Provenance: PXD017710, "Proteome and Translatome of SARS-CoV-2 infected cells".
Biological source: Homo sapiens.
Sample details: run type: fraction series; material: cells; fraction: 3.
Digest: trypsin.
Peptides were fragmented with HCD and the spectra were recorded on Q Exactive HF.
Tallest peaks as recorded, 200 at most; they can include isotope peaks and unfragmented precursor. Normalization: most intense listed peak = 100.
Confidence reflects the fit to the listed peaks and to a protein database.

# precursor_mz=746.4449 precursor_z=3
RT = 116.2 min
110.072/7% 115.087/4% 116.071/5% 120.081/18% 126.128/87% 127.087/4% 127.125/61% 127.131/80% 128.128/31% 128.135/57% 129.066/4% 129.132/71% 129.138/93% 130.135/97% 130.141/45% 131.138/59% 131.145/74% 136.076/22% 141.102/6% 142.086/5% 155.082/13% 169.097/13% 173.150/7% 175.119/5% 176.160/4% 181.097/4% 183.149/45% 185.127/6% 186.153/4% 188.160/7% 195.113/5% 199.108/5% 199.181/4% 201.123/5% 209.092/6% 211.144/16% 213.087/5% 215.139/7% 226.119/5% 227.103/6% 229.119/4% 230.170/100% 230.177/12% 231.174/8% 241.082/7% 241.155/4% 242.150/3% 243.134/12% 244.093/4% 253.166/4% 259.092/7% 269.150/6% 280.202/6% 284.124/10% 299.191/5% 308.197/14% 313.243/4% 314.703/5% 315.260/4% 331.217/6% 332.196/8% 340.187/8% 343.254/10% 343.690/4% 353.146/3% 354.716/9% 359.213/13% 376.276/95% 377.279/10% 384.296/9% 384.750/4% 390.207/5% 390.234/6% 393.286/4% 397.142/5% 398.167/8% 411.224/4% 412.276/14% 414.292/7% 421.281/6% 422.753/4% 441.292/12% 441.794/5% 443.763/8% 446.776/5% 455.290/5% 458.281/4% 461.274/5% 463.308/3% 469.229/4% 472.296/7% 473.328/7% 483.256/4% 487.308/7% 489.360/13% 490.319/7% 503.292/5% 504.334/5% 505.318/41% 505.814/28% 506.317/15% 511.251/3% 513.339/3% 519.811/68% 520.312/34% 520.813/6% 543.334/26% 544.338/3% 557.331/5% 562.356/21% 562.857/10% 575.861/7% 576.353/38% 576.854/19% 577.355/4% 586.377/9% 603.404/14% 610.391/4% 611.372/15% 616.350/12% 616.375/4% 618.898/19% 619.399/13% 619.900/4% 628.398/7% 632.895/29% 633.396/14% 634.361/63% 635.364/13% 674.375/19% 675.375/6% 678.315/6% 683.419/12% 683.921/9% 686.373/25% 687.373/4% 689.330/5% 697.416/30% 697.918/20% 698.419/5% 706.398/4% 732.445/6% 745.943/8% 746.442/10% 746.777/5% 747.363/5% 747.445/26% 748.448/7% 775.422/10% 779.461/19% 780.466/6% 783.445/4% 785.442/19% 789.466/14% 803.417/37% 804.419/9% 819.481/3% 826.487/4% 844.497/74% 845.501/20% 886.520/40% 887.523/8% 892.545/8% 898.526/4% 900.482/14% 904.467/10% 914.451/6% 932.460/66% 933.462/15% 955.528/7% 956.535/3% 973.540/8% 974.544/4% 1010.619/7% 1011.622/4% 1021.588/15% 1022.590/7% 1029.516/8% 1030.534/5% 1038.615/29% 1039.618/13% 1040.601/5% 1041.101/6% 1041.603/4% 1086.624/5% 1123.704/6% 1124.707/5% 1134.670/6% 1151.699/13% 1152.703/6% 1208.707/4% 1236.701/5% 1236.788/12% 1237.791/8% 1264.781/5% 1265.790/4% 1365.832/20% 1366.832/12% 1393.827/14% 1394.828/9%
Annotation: 376.276 -> y1 | 505.318 -> y2 | 634.361 -> y3 | 844.497 -> y5 | 422.753 -> y5^2 | 973.540 -> y6 | 1086.624 -> y7 | 359.213 -> b1 | 472.296 -> b2 | 628.398 -> b3 | 314.703 -> b3^2 | 455.290 -> b6^2 | 1038.615 -> b7 | 519.811 -> b7^2 | 1151.699 -> b8 | 576.353 -> b8^2 | 1264.781 -> b9 | 632.895 -> b9^2 | 1393.827 -> b10 | 697.416 -> b10^2 | 487.308 -> y2-H2O | 616.350 -> y3-H2O | 826.487 -> y5-H2O | 955.528 -> y6-H2O | 610.391 -> b3-H2O | 611.372 -> b3-NH3 | 354.716 -> b4-NH3^2 | 779.461 -> b5-NH3 | 390.234 -> b5-NH3^2 | 892.545 -> b6-NH3 | 446.776 -> b6-NH3^2 | 1021.588 -> b7-NH3 | 1134.670 -> b8-NH3 | 331.217 -> a1 | 1010.619 -> a7 | 1123.704 -> a8 | 1236.788 -> a9 | 1365.832 -> a10 | 746.442 -> prec^3 | 340.187 -> int LEP | 411.224 -> int PALE | 469.229 -> int EPIE | 230.170 -> cleaved tag | 126.128 -> reporter ion | 127.125 -> reporter ion | 127.131 -> reporter ion | 128.128 -> reporter ion | 128.135 -> reporter ion | 129.132 -> reporter ion | 129.138 -> reporter ion | 130.135 -> reporter ion | 130.141 -> reporter ion | 131.138 -> reporter ion | 131.145 -> reporter ion | 231.174 -> cleaved tag M+1 | 377.279 -> y1 M+1 | 520.312 -> b7^2 M+1 | 520.813 -> b7^2 M+2 | 576.854 -> b8^2 M+1 | 577.355 -> b8^2 M+2 | 633.396 -> b9^2 M+1 | 635.364 -> y3 M+1 | 697.918 -> b10^2 M+1 | 698.419 -> b10^2 M+2 | 746.777 -> prec^3 M+1 | 780.466 -> b5-NH3 M+1 | 845.501 -> y5 M+1 | 956.535 -> y6-H2O M+1 | 974.544 -> y6 M+1 | 1011.622 -> a7 M+1 | 1022.590 -> b7-NH3 M+1 | 1039.618 -> b7 M+1 | 1124.707 -> a8 M+1 | 1152.703 -> b8 M+1 | 1237.791 -> a9 M+1 | 1265.790 -> b9 M+1 | 1366.832 -> a10 M+1 | 1394.828 -> b10 M+1
Putative peptide: [+229.1629]-EIRPALELLEPIEQ[+0.9840]K[+229.1629]
Confidence: near certain
Close rivals: none close
Mods: a TMT 6/10/11-plex tag on the N-terminus, deamidation on Q14 and a TMT 6/10/11-plex tag on K15; Calculated monoisotopic mass: 2236.3084 Da; Share of listed intensity explained: 62%; Cleavages seen: 11 of 14; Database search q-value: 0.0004; Source protein: Rab GDP dissociation inhibitor beta (GDI2, P50395); Residues: 365-379; Measured neutral mass: 2236.313 Da; Order not fixed by the main ion series: P4-L6, P11-I12